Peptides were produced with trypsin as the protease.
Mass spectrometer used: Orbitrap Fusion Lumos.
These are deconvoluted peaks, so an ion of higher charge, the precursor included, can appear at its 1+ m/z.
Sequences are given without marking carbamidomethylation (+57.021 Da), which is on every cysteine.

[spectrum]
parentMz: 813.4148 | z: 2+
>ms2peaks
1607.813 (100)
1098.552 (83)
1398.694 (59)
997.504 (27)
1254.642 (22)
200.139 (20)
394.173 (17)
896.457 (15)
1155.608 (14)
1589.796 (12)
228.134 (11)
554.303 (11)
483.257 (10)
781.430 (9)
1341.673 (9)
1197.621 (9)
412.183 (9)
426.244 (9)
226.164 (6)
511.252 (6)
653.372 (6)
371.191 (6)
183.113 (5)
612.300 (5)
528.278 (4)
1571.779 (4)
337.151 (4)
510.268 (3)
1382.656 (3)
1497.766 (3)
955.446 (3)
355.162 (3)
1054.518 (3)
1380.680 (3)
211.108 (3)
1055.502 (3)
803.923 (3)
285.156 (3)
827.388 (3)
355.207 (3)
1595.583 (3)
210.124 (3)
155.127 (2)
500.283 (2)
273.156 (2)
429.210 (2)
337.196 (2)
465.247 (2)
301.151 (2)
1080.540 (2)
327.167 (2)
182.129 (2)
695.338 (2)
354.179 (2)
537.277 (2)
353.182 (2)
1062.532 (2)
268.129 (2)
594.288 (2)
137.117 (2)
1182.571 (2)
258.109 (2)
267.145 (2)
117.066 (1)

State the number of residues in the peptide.
A total of 16 residues.

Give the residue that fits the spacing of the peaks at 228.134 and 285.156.
Peak-to-peak difference 57.022; matches glycine (G), residue mass 57.021.

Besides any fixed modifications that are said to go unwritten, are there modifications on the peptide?
Yes, the following: a heavy SILAC label on K16.

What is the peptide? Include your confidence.
- QVGSGVTTDQVQAEAK[+8.0142]	confident, 99%

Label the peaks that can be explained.
137.117 -> y1-H2O, 155.127 -> y1, 200.139 -> a2, 210.124 -> b2-H2O, 211.108 -> b2-NH3, 226.164 -> y2, 228.134 -> b2, 267.145 -> b3-H2O, 268.129 -> b3-NH3, 285.156 -> b3, 301.151 -> internal VGSG, 337.196 -> y3-H2O, 354.179 -> b4-H2O, 355.162 -> b4-NH3, 355.207 -> y3, 412.183 -> b5-NH3, 426.244 -> y4, 429.210 -> b5, 500.283 -> a6, 510.268 -> b6-H2O, 511.252 -> b6-NH3, 528.278 -> b6, 537.277 -> y5-NH3, 554.303 -> y5, 612.300 -> b7-NH3, 653.372 -> y6, 781.430 -> y7, 827.388 -> b9-H2O, 896.457 -> y8, 955.446 -> b10-H2O, 997.504 -> y9, 1054.518 -> b11-H2O, 1055.502 -> b11-NH3, 1080.540 -> y10-H2O, 1098.552 -> y10, 1182.571 -> b12-H2O, 1197.621 -> y11, 1254.642 -> y12, 1341.673 -> y13, 1380.680 -> y14-H2O, 1382.656 -> b14-H2O, 1398.694 -> y14, 1497.766 -> y15

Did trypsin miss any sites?
Zero.

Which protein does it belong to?
Immunoglobulin heavy constant mu (IGHM, P01871), residues 154 to 169 (other genes whose proteins hold it: 1).